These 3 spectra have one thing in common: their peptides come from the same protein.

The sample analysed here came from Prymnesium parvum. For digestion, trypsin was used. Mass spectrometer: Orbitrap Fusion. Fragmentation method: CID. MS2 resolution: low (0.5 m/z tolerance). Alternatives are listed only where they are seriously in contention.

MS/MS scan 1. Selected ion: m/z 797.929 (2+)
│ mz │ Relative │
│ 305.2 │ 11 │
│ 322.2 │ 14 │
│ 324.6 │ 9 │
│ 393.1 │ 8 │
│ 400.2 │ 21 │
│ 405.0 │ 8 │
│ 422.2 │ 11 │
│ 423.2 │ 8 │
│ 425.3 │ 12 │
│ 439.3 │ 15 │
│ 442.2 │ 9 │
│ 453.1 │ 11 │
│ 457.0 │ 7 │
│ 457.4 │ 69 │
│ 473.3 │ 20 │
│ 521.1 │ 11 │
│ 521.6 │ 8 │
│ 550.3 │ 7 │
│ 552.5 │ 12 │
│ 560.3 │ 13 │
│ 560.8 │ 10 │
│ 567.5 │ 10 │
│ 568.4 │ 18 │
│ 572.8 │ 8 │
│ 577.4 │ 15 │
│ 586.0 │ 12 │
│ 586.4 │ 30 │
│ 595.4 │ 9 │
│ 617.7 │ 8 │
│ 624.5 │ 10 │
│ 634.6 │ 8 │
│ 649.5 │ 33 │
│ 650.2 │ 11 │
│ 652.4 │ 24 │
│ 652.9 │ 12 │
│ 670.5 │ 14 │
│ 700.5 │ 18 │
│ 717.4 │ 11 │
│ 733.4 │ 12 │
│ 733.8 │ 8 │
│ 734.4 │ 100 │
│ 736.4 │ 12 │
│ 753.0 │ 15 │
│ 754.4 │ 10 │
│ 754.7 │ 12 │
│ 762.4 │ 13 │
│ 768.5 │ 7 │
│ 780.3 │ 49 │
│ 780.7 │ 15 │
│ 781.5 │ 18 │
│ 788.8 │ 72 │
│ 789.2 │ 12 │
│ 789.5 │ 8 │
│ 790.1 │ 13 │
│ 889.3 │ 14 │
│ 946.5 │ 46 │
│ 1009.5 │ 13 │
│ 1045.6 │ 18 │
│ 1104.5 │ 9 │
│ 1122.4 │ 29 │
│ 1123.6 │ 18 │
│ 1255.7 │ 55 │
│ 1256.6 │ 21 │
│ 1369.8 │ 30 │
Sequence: KPNPLVGGGGSASPASAK
Match confidence: confident
Alternatives: none in contention
Peak identities: 305.2 = y3; 322.2 = b3-H2O; 439.3 = b10++; 473.3 = y5; 550.3 = b5; 560.3 = y6; 649.5 = b6; 700.5 = y8-H2O; 788.8 = precursor-H2O++; 946.5 = y12; 1045.6 = y13; 1255.7 = y15; 1256.6 = y15 iso1; 1369.8 = y16

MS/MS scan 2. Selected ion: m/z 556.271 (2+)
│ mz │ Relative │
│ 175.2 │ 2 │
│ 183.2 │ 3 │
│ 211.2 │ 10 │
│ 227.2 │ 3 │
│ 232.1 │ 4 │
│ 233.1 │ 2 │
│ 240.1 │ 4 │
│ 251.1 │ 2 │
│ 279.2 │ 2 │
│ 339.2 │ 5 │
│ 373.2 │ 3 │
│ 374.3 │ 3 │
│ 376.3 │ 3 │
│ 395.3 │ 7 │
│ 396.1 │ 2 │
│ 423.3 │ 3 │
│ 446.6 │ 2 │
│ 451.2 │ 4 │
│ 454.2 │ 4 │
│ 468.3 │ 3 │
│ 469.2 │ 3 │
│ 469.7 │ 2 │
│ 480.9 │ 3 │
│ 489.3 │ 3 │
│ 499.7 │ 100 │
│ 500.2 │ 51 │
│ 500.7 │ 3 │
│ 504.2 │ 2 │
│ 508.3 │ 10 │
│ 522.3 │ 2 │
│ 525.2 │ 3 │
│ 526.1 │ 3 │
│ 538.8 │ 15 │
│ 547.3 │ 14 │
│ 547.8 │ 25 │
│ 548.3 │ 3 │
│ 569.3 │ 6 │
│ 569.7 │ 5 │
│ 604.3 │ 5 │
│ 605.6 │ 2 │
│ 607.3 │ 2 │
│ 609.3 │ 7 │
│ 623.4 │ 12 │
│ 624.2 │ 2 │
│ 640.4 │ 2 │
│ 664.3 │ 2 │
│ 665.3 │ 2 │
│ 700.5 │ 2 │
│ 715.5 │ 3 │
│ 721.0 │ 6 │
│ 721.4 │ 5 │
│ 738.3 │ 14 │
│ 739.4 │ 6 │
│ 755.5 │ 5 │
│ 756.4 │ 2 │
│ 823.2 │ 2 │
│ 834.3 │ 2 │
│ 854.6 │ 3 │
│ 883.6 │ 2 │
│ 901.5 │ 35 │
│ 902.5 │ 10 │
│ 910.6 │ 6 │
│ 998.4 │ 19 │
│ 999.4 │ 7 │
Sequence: IPYDDIYGR
Match confidence: confident
Alternatives: none in contention
Peak identities: 175.2 = y1; 183.2 = a2; 211.2 = b2; 232.1 = y2; 374.3 = b3; 395.3 = y3; 396.1 = y3 iso1; 451.2 = y7++; 489.3 = b4; 499.7 = y8++; 508.3 = y4; 547.3 = precursor-H2O++; 604.3 = b5; 623.4 = y5; 624.2 = y5 iso1; 721.4 = y6-NH3; 738.3 = y6; 739.4 = y6 iso1; 901.5 = y7; 902.5 = y7 iso1; 998.4 = y8; 999.4 = y8 iso1

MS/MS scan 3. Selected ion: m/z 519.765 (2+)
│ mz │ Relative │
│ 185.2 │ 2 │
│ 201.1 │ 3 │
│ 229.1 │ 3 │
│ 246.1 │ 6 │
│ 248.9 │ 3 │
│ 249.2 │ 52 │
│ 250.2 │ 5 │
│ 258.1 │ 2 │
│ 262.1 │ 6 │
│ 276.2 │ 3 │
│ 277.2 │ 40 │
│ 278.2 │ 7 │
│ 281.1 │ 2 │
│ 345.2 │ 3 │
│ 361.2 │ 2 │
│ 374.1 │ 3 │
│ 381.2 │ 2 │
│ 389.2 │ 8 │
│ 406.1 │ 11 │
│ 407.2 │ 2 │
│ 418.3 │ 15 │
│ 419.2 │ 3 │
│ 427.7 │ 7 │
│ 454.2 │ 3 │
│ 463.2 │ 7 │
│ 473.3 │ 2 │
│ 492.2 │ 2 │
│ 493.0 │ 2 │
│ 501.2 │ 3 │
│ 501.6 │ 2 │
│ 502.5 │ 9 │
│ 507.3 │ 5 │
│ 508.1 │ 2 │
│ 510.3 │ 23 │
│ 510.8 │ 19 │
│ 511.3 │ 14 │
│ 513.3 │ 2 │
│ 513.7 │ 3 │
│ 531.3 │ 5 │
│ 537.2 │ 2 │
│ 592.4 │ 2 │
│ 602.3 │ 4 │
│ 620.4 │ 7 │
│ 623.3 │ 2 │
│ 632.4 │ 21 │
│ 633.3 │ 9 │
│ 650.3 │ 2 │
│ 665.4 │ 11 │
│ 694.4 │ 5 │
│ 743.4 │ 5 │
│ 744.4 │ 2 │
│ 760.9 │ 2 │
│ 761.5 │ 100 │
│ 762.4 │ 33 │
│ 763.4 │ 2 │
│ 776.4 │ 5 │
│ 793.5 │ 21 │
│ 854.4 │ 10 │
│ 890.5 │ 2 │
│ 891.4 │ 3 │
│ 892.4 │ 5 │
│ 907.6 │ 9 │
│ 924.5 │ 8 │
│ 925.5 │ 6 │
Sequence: MNQYLLEK
Match confidence: confident
Alternatives: none in contention
Peak identities: 229.1 = b2-NH3; 246.1 = b2; 276.2 = y2; 374.1 = b3; 389.2 = y3; 454.2 = y7++; 502.5 = y4; 510.8 = precursor-H2O++; 537.2 = b4; 632.4 = b5-H2O; 650.3 = b5; 665.4 = y5; 763.4 = b6; 776.4 = y6-NH3; 793.5 = y6; 892.4 = b7; 907.6 = y7

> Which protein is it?
Calmodulin (AB1Y20_003034, A0AB34JAQ5).